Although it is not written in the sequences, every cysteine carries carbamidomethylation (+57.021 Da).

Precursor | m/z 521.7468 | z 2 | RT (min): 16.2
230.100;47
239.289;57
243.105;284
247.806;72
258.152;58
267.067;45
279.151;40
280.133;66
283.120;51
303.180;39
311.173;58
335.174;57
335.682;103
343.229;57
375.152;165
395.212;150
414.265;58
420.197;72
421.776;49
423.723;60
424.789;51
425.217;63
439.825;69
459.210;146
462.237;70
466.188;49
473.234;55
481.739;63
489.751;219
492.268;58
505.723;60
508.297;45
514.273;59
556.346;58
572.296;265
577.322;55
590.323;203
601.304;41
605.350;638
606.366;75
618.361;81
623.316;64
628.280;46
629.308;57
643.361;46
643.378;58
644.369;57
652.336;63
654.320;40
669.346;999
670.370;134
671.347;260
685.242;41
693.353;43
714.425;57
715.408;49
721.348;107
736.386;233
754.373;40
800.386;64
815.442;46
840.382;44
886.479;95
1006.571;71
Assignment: GGQMPLHM(ox)R (prob. 99%)
Calculated mass: 1041.4848 Da; Error: -5.5 ppm; Matched intensity: 49%; Cleavages seen: 5 of 8; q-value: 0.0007; Source protein: Large ribosomal subunit protein uL15 (rplO, B8H4F3); Taxon: Caulobacter vibrioides; Measured neutral mass: 1041.479 Da; Cleavage: one end was not made by the enzyme; Order not shown by the fragments: G1-Q3, M8-R9
Peak assignments: 243.11: b3+, 258.15: y2-CH4SO+, 303.18: y5-CH4SO++, 335.17: y5++, 395.21: y3-CH4SO+, 459.21: y3+, 489.75: precursor-CH4SO++, 508.30: y4-CH4SO+, 572.30: y4+, 605.35: y5-CH4SO+, 669.35: y5+, 721.35: b7+, 736.39: y6-CH4SO+, 800.39: y6+

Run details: Origin (species): Caulobacter vibrioides NA1000. Protease used: trypsin. Run on timsTOF Pro.